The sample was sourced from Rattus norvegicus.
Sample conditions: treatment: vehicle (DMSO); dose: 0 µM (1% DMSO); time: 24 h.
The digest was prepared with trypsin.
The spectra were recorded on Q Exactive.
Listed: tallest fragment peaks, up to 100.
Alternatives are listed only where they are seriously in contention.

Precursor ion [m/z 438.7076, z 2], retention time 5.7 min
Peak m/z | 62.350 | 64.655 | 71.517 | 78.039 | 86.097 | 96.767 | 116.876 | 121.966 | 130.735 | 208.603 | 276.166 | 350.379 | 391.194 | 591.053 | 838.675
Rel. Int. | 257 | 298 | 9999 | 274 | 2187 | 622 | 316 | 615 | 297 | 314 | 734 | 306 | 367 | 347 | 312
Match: EGALDDTR
ID confidence: 0.90
Modifications: none
Monoisotopic mass: 875.3985 Da
Precursor mass error: +2.5 ppm
Cleavages seen: 2 of 7
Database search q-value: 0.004
From protein: Clusterin (Clu, P05371)
Location: 81-88
Neutral mass: 875.401 Da
Matched peaks:
- imm. L/I, 86.097
- y2, 276.166
- y3, 391.194